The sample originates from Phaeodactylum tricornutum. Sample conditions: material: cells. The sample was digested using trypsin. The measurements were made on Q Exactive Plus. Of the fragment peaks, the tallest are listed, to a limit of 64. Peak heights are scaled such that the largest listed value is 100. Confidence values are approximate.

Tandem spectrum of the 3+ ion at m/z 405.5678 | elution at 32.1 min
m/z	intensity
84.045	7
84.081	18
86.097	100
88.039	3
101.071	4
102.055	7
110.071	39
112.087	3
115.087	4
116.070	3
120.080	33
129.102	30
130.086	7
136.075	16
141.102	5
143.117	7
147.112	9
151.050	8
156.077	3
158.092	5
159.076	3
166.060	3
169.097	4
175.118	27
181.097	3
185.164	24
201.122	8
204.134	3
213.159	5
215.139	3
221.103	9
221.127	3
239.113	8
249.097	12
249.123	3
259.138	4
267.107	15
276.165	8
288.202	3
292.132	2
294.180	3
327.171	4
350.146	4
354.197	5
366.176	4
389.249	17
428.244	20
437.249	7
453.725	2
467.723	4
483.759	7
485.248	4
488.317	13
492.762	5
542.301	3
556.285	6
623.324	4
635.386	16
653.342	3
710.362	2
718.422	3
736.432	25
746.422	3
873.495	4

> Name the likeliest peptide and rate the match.
LVEHTFVLTR, probability 0.99

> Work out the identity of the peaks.
86.10 (L/I immonium); 110.07 (H immonium); 120.08 (F immonium); 175.12 (y1); 736.43 (y6); 185.16 (a2); 428.24 (y7-H2O 2+); 389.25 (y3); 635.39 (y5); 267.11 (int EH); 488.32 (y4); 249.10 (int EH-H2O); 221.10 (int HT-H2O); 276.17 (y2); 239.11 (int HT); 84.05 (E-H2O immonium); 102.06 (E immonium); 437.25 (y7 2+); 492.76 (y8-H2O 2+); 213.16 (b2); 158.09 (y1-NH3); 485.25 (int HTFV); 259.14 (y2-NH3); 366.18 (int VEH); 873.50 (y7); 215.14 (int LT); 249.12 (int TF); 718.42 (y6-H2O); 542.30 (y9-H2O 2+); 112.09 (R-NH3 immonium); 221.13 (int TF-CO)

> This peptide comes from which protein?
L-galactono-1,4-lactone dehydrogenase (PHATRDRAFT_23292, B7GAW2), residues 264 to 273.

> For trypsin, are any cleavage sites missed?
No, none.

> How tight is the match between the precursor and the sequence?
Theory gives m/z 405.5679; the error is then -0.3 ppm.

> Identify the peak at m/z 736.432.
m/z: 736.432 | Ion: y6 | Description: the last 6 residues (TFVLTR), charge 1+